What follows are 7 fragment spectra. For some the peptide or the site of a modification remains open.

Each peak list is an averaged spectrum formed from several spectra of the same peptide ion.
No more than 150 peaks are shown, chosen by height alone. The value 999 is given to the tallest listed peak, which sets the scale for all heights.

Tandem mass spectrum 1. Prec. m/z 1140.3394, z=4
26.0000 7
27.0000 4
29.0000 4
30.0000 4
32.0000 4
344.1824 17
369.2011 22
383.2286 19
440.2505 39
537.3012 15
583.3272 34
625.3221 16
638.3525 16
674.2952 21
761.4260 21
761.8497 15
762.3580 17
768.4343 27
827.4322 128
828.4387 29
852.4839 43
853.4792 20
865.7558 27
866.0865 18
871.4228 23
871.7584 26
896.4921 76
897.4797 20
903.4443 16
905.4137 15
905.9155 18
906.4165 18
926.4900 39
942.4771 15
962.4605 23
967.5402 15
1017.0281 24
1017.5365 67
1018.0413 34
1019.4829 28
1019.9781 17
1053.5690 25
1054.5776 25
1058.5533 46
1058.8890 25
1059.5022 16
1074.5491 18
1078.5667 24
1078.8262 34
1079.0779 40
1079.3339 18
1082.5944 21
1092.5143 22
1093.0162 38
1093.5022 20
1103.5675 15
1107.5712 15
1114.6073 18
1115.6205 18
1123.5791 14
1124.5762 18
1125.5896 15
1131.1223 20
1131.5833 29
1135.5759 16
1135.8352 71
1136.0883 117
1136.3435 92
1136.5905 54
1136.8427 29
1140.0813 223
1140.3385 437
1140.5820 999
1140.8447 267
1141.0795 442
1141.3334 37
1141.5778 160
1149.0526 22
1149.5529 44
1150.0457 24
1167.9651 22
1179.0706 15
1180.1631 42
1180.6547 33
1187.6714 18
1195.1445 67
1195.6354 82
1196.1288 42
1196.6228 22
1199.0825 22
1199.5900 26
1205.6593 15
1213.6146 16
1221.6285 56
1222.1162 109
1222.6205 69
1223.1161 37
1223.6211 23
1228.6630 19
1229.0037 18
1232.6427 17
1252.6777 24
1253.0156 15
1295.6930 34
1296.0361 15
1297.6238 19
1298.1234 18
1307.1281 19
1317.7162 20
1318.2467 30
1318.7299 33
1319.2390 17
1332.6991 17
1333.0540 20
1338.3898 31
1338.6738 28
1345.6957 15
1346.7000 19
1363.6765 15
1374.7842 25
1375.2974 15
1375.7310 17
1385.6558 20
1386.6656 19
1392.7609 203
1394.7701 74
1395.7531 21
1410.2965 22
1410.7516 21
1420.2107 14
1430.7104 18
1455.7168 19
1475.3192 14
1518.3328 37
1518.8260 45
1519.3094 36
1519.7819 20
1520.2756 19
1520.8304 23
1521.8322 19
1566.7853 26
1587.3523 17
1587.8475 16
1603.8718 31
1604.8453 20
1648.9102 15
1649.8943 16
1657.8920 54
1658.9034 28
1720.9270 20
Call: MDGNKQEAALGAGAAHSEALN[Deamidated]FIVN[Deamidated]TILAQKPELSAQLTAIGHR - 60%; alternatively MDGN[Deamidated]KQEAALGAGAAHSEALNFIVN[Deamidated]TILAQKPELSAQLTAIGHR - 35%
From protein: Acetate kinase (ackA, P0A6A3)
Peak labels for the first candidate:
y3: 369.2011
y10: 1053.5690
y12: 1295.6930
y13: 1392.7609
y14: 1520.8304
y15: 1648.9102
y21(2+): 1131.1223
y22(2+): 1187.6714
y24(2+): 1318.7299
y26(2+): 1410.7516
y27(2+): 1475.3192
y29(2+): 1587.3523
y29(3+): 1058.5533
y37(3+): 1252.6777
y39(3+): 1338.3898
y42(4+): 1078.8262
y43(4+): 1107.5712
b6: 674.2952
b15: 1385.6558
b16(2+): 761.8497
b19(2+): 905.4137
b21(2+): 1019.4829
b22(2+): 1093.0162
b23(2+): 1149.5529
b24(2+): 1199.0825
b26(2+): 1307.1281
b27(2+): 1363.6765
b28(2+): 1420.2107
b29(2+): 1455.7168
b30(2+): 1519.7819
b33(3+): 1131.5833
y13-H2O: 1374.7842
y13-NH3: 1375.7310
b14-NH3: 1297.6238
p-H2O(4+): 1135.8352
p-NH3(4+): 1136.0883
p(4+): 1140.3385
b16(2+) M+1: 762.3580
b19(2+) M+1: 905.9155
b19(2+) M+2: 906.4165
b21(2+) M+1: 1019.9781
y10 M+1: 1054.5776
y29(3+) M+1: 1058.8890
y42(4+) M+1: 1079.0779
y42(4+) M+2: 1079.3339
b22(2+) M+1: 1093.5022
p-NH3(4+) M+1: 1136.3435
p-NH3(4+) M+2: 1136.5905
p-NH3(4+) M+3: 1136.8427
p(4+) M+1: 1140.5820
p(4+) M+2: 1140.8447
p(4+) M+3: 1141.0795
b23(2+) M+1: 1150.0457
b24(2+) M+1: 1199.5900
y37(3+) M+1: 1253.0156
y24(2+) M+1: 1319.2390
b15 M+1: 1386.6656
b30(2+) M+1: 1520.2756
y14 M+1: 1521.8322
y29(2+) M+1: 1587.8475
y15 M+1: 1649.8943

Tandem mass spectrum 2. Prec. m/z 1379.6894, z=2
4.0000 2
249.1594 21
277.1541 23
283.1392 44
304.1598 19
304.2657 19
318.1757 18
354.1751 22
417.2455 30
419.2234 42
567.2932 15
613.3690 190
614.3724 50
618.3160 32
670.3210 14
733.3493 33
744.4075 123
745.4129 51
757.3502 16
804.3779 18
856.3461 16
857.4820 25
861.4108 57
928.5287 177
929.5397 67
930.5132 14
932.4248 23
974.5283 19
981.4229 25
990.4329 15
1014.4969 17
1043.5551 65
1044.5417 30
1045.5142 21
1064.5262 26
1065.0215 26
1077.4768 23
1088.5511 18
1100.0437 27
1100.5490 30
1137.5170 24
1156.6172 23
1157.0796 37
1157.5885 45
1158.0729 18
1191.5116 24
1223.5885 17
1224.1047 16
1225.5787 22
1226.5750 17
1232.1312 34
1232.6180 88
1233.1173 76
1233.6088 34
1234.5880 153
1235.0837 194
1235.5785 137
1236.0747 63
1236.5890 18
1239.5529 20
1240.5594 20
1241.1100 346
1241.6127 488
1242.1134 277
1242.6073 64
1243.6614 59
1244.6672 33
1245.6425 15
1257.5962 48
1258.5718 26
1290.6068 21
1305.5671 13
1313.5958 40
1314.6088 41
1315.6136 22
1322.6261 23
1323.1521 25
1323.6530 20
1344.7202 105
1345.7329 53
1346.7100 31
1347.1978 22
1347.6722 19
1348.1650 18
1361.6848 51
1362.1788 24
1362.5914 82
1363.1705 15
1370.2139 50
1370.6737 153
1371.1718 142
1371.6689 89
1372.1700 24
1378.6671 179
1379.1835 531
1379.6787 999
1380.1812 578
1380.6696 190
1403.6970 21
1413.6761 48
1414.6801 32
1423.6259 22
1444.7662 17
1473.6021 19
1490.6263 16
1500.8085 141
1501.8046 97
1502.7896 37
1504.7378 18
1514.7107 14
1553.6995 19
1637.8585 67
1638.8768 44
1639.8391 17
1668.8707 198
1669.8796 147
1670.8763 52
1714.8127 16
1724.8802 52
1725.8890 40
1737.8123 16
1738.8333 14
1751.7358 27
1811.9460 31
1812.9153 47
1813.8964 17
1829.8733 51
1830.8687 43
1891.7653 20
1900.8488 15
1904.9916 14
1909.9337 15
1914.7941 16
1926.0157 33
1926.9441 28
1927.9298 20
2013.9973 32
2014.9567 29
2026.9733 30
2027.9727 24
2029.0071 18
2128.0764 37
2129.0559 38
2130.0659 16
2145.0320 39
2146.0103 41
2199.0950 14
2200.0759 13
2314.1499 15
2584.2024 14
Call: LYPAN[Deamidated]ATTNSSHGVTSIDAIMPVLER - 90%; alternatively LYPANATTN[Deamidated]SSHGVTSIDAIMPVLER - 10%
PTMs: deamidation on N5
Chemical formula: C119H192N32O41S
Cleavages seen: 22 of 25
From protein: Dihydroorotase (pyrC, P05020)
Peak labels for the first candidate:
y2: 304.1598
y3: 417.2455
y5: 613.3690
y6: 744.4075
y7: 857.4820
y8: 928.5287
y9: 1043.5551
y10: 1156.6172
y11: 1243.6614
y12: 1344.7202
y14: 1500.8085
y15: 1637.8585
y16: 1724.8802
y17: 1811.9460
y18: 1926.0157
y19: 2026.9733
y20: 2128.0764
y20(2+): 1064.5262
y21: 2199.0950
y21(2+): 1100.0437
y22: 2314.1499
y25(2+): 1323.1521
b2: 277.1541
b12: 1258.5718
b20: 2014.9567
b25: 2584.2024
y24-H2O(2+): 1232.6180
y25-NH3(2+): 1314.6088
b12-H2O: 1240.5594
a2: 249.1594
p-H2O(2+): 1370.6737
p(2+): 1379.6787
y5 M+1: 614.3724
y6 M+1: 745.4129
y8 M+1: 929.5397
y9 M+1: 1044.5417
y20(2+) M+1: 1065.0215
y21(2+) M+1: 1100.5490
y24-H2O(2+) M+1: 1233.1173
y24-H2O(2+) M+2: 1233.6088
y11 M+1: 1244.6672
y25(2+) M+1: 1323.6530
y12 M+1: 1345.7329
p-H2O(2+) M+1: 1371.1718
p-H2O(2+) M+2: 1371.6689
p-H2O(2+) M+3: 1372.1700
p(2+) M+1: 1380.1812
p(2+) M+2: 1380.6696
y14 M+1: 1501.8046
y14 M+2: 1502.7896
y15 M+1: 1638.8768
y16 M+1: 1725.8890
y19 M+1: 2027.9727
y19 M+2: 2029.0071
y20 M+1: 2129.0559
y20 M+2: 2130.0659
y21 M+1: 2200.0759

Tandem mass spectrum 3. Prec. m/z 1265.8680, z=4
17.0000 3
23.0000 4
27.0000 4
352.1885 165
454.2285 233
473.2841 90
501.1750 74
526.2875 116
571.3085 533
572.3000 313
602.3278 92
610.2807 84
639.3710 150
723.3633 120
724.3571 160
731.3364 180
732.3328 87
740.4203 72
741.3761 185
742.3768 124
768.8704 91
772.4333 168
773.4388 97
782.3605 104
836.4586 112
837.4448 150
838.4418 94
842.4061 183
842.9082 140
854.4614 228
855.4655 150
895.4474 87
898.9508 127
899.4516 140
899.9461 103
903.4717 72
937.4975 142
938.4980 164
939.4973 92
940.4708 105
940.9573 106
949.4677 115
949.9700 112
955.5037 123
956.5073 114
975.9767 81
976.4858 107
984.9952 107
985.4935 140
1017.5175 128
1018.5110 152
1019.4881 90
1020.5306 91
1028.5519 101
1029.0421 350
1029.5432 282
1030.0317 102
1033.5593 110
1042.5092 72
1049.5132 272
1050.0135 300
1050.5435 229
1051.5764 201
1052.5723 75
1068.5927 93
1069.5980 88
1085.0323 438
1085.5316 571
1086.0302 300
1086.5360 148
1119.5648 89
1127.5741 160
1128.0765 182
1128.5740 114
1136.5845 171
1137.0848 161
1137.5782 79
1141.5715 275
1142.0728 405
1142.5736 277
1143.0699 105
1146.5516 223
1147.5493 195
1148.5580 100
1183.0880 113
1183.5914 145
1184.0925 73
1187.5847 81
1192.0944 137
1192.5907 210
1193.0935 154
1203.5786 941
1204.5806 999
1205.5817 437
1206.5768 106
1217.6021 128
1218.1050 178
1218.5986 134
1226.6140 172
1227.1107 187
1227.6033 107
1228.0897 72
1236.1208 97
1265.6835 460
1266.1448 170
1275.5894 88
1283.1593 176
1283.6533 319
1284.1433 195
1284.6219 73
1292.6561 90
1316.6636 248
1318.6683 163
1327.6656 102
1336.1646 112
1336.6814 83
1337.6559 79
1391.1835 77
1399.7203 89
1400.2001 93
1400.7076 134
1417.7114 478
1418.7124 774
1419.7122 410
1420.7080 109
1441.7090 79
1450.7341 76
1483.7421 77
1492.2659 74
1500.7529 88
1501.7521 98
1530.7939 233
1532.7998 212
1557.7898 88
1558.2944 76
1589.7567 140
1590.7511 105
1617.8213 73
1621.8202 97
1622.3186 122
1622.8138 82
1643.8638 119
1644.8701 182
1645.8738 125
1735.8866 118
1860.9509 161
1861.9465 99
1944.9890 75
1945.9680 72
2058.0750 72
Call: LSAC[Carbamidomethyl]HNVLFTGHQAFLTAEALTSISQ[Deamidated]TTLQN[Deamidated]LSN[Deamidated]LEKGETC[Carbamidomethyl]PNELV - 70%; alternatively LSAC[Carbamidomethyl]HNVLFTGHQAFLTAEALTSISQTTLQ[Deamidated]N[Deamidated]LSN[Deamidated]LEKGETC[Carbamidomethyl]PNELV - 30%
From protein: D-lactate dehydrogenase (ldhA, P52643)
Peak labels for the first candidate:
y5: 571.3085
y6: 731.3364
y10: 1146.5516
y11: 1275.5894
b7: 782.3605
b8: 895.4474
b9: 1042.5092
b12: 1337.6559
b14(2+): 768.8704
b15(2+): 842.4061
b16(2+): 898.9508
b17(2+): 949.4677
b18(2+): 984.9952
b19(2+): 1049.5132
b20(2+): 1085.0323
b21(2+): 1141.5715
b22(2+): 1192.0944
b26(2+): 1400.2001
b27(2+): 1450.7341
b29(2+): 1557.7898
b30(2+): 1621.8202
b32(2+): 1735.8866
b13-H2O(2+): 724.3571
b17-H2O(2+): 940.4708
b17-NH3(2+): 940.9573
b18-H2O(2+): 975.9767
b18-NH3(2+): 976.4858
b22-H2O(2+): 1183.0880
b23-H2O(2+): 1226.6140
b24-H2O(2+): 1283.1593
b24-NH3(2+): 1283.6533
b26-H2O(2+): 1391.1835
b27-H2O(2+): 1441.7090
b28-H2O(2+): 1492.2659
int. PNEL: 454.2285
int. C[Carbamidomethyl]PNE: 501.1750
y6 M+1: 732.3328
b15(2+) M+1: 842.9082
b16(2+) M+1: 899.4516
b16(2+) M+2: 899.9461
b17(2+) M+1: 949.9700
b18(2+) M+1: 985.4935
b19(2+) M+1: 1050.0135
b20(2+) M+1: 1085.5316
b20(2+) M+2: 1086.0302
b20(2+) M+3: 1086.5360
b21(2+) M+1: 1142.0728
b21(2+) M+2: 1142.5736
b21(2+) M+3: 1143.0699
y10 M+1: 1147.5493
y10 M+2: 1148.5580
b22-H2O(2+) M+1: 1183.5914
b22-H2O(2+) M+2: 1184.0925
b22(2+) M+1: 1192.5907
b22(2+) M+2: 1193.0935
b23-H2O(2+) M+1: 1227.1107
b23-H2O(2+) M+2: 1227.6033
b23-H2O(2+) M+3: 1228.0897
b24-NH3(2+) M+1: 1284.1433
b26(2+) M+1: 1400.7076
b29(2+) M+1: 1558.2944
b30(2+) M+1: 1622.3186
b30(2+) M+2: 1622.8138

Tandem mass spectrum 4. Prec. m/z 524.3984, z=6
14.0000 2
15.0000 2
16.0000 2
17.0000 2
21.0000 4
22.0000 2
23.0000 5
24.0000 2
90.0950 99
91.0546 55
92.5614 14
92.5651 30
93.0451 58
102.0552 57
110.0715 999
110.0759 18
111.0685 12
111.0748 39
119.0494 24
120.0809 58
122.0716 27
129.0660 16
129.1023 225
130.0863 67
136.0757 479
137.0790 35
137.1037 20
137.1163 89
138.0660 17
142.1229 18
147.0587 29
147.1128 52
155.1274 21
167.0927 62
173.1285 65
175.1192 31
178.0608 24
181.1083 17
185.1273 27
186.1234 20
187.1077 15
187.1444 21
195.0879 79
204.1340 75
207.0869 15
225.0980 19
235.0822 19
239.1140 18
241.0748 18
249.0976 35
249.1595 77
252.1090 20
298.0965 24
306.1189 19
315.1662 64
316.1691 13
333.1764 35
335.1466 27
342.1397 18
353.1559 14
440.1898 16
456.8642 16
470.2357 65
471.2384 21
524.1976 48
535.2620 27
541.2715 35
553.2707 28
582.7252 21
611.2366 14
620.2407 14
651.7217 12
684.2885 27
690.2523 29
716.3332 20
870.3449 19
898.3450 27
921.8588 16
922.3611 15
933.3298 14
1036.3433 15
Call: LTNHSLYLYGHC[Carbamidomethyl]AEGDCREDEHAHEGK - 90%
PTMs: carbamidomethylation on C12
Chemical formula: C131H193N41O46S2
Cleavages seen: 7 of 26
From protein: Ferric uptake regulation protein (fur, P0A9A9)
Peak labels:
y1: 147.1128
y2: 204.1340
y3: 333.1764
y3(2+): 167.0927
y4: 470.2357
y5: 541.2715
y16(2+): 921.8588
b5: 553.2707
y1-H2O: 129.1023
y1-NH3: 130.0863
y2-H2O: 186.1234
y2-NH3: 187.1077
y3-H2O: 315.1662
b5-H2O: 535.2620
a2: 187.1444
int. GH: 195.0879
int. HS-H2O: 207.0869
int. HS: 225.0980
int. NH: 252.1090
int. HC[Carbamidomethyl]: 298.0965
int. TNH-H2O: 335.1466
int. TNH: 353.1559
int. TNHS: 440.1898
int. LYGH: 471.2384
Imm-E: 102.0552
Imm-H: 110.0715
Imm-Y: 136.0757
Imm-H M+1: 111.0748
Imm-Y M+1: 137.0790
y3-H2O M+1: 316.1691
y16(2+) M+1: 922.3611

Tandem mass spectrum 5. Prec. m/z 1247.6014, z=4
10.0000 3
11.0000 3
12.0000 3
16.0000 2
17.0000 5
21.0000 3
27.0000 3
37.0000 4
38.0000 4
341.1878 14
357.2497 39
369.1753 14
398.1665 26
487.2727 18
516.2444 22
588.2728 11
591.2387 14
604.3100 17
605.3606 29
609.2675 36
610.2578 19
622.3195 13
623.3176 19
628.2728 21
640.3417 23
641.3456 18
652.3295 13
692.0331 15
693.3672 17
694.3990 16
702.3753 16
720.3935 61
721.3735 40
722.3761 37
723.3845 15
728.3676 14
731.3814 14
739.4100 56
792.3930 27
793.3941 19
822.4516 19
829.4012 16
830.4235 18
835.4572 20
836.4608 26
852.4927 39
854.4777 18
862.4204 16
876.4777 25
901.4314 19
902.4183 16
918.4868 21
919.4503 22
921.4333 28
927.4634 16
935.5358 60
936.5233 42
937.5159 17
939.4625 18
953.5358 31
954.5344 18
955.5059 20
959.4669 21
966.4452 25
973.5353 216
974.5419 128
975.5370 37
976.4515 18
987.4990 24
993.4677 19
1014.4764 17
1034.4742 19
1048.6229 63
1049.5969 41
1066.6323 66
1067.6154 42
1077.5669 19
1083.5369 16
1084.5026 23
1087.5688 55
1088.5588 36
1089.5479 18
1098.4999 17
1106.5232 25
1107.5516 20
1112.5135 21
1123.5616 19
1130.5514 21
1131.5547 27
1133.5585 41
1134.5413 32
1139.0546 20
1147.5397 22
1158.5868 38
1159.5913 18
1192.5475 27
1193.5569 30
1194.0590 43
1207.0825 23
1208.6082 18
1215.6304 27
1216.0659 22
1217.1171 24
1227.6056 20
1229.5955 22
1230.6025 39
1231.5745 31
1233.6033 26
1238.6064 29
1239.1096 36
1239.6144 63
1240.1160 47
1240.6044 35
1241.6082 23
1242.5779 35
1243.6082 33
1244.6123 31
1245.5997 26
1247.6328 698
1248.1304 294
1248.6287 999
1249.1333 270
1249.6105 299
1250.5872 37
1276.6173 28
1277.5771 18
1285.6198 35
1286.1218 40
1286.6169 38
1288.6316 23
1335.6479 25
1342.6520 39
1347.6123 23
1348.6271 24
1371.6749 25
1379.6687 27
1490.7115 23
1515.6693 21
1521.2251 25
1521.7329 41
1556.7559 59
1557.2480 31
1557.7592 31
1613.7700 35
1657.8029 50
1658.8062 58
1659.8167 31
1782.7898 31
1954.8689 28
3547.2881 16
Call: LVGQNQVITIPEGNTQPLEYFAAEYQMGLSNM[Oxidation]M[Oxidation]EANPGVDTFLPK - 65%; alternatively LVGQNQVITIPEGNTQPLEYFAAEYQM[Oxidation]GLSNMM[Oxidation]EANPGVDTFLPK - 15%; alternatively LVGQNQVITIPEGNTQPLEYFAAEYQM[Oxidation]GLSNM[Oxidation]MEANPGVDTFLPK - 10%
From protein: Probable L,D-transpeptidase YbiS (ybiS, P0AAX8)
Peak labels for the first candidate:
y3: 357.2497
y5: 605.3606
y6: 720.3935
y8: 876.4777
y9: 973.5353
y9(2+): 487.2727
y10: 1087.5688
y11: 1158.5868
y16: 1782.7898
y20(2+): 1106.5232
b6: 640.3417
b7: 739.4100
b8: 852.4927
b9: 953.5358
b10: 1066.6323
y6-H2O: 702.3753
y9-H2O: 955.5059
y17-H2O(2+): 939.4625
b6-H2O: 622.3195
b6-NH3: 623.3176
b8-NH3: 835.4572
b9-H2O: 935.5358
b9-NH3: 936.5233
b10-H2O: 1048.6229
b10-NH3: 1049.5969
int. PGVD: 369.1753
int. PEGN: 398.1665
b6 M+1: 641.3456
b9-NH3 M+1: 937.5159
b9 M+1: 954.5344
y9 M+1: 974.5419
y9 M+2: 975.5370
y10 M+1: 1088.5588
y10 M+2: 1089.5479
y11 M+1: 1159.5913

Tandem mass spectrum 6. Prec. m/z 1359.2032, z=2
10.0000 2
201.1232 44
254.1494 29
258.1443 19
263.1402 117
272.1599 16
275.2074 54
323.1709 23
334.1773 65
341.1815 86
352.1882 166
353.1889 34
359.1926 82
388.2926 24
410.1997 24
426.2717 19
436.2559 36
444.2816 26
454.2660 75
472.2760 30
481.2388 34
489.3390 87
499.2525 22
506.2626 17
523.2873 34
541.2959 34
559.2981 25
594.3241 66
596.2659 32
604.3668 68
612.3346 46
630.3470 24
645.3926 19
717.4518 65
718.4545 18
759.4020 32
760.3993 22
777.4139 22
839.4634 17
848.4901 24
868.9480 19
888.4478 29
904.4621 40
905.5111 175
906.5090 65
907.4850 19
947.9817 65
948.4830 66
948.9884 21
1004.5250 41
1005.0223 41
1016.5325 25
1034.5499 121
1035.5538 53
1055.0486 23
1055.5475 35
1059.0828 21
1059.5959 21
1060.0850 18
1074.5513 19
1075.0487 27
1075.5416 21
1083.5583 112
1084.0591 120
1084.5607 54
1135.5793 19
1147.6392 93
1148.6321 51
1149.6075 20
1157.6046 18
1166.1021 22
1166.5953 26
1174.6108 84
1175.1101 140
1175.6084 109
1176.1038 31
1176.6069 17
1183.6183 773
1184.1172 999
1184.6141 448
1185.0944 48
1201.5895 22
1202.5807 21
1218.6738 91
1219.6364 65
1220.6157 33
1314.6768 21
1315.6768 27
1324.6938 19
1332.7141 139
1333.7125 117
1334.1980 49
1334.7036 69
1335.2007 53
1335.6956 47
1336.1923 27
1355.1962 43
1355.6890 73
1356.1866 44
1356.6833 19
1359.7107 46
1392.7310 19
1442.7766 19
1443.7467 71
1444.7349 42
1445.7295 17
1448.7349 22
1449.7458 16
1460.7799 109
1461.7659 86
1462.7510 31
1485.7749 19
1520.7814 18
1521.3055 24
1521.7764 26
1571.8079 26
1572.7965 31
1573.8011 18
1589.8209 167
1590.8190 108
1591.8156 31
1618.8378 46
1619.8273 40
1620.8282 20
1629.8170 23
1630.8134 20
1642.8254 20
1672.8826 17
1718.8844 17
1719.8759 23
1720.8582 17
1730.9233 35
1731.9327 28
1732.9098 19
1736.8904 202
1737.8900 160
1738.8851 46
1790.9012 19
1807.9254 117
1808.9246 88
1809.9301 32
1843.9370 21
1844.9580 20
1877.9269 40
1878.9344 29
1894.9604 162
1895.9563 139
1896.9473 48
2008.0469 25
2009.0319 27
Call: VTQIDVSAAEKPGM[Oxidation]VNVQRLEFGRG - 25%; alternatively LTGFLN[Deamidated]NITLGELVNN[Deamidated]QEVLDVSGR - 10%; alternatively LTGFLN[Deamidated]NITLGELVN[Deamidated]NQEVLDVSGR - 10%; alternatively LTGFLNN[Deamidated]ITLGELVNN[Deamidated]QEVLDVSGR - 10%; alternatively something else - 45%
Peak labels for the first candidate:
b2: 201.1232
b14: 1443.7467
y10-H2O: 1157.6046
y13-H2O: 1460.7799
b14 M+1: 1444.7349
b14 M+2: 1445.7295
y13-H2O M+1: 1461.7659
y13-H2O M+2: 1462.7510

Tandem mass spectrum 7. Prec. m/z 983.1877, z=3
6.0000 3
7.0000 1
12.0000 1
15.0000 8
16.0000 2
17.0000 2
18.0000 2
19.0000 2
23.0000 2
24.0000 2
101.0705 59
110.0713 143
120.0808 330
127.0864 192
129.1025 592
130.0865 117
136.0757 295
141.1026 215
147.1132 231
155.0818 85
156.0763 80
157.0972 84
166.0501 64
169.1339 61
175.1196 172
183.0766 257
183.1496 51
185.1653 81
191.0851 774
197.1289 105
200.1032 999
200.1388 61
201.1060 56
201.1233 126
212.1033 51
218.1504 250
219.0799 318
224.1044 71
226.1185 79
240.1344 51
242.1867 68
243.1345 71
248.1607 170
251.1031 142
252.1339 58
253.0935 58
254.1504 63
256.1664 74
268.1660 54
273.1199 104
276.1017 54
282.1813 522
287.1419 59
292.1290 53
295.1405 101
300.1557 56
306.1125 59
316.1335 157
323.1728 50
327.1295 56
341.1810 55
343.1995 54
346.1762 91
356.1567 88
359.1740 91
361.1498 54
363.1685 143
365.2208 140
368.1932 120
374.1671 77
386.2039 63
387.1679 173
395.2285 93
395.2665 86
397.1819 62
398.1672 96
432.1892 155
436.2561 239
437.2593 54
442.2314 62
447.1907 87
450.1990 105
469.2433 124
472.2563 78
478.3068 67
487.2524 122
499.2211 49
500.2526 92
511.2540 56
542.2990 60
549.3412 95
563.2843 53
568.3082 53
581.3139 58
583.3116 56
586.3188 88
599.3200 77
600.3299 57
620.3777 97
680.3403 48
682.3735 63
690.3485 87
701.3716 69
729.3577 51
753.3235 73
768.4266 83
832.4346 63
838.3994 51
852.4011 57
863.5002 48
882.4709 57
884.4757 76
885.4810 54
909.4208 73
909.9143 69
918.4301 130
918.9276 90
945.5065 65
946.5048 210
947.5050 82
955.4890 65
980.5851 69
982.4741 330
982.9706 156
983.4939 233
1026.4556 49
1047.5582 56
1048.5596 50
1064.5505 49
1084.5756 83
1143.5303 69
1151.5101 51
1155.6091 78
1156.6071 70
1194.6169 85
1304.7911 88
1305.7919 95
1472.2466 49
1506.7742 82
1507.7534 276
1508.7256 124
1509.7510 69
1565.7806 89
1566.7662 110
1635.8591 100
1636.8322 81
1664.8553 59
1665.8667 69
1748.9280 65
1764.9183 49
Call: M[Oxidation]APALLTGN[Deamidated]TIVIKPSEFTPNN[Deamidated]AIAFAK - 55%; alternatively M[Oxidation]APALLTGN[Deamidated]TIVIKPSEFTPN[Deamidated]NAIAFAK - 40%
From protein: Lactaldehyde dehydrogenase (aldA, P25553)
Peak labels for the first candidate:
y1: 147.1132
y2: 218.1504
y3: 365.2208
y4: 436.2561
y5: 549.3412
y6: 620.3777
y9: 946.5048
y10: 1047.5582
y11: 1194.6169
y14: 1507.7534
y16: 1748.9280
b2: 219.0799
b3: 316.1335
b4: 387.1679
b5: 500.2526
y1-H2O: 129.1025
y1-NH3: 130.0865
y2-H2O: 200.1388
y2-NH3: 201.1233
b2-CH4SO: 155.0818
b3-CH4SO: 252.1339
b4-CH4SO: 323.1728
a2: 191.0851
a4: 359.1740
a5: 472.2563
int. APA: 240.1344
int. AIA: 256.1664
int. PAL: 282.1813
int. N[Deamidated]AI: 300.1557
int. PNN[Deamidated]: 327.1295
int. FTP: 346.1762
int. PALL: 395.2665
int. PNN[Deamidated]A: 398.1672
int. KPSE: 442.2314
int. PNN[Deamidated]AI: 511.2540
Imm-F: 120.0808
y4 M+1: 437.2593
y9 M+1: 947.5050
y10 M+1: 1048.5596

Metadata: organism=Escherichia coli. Peptide fragmentation: HCD.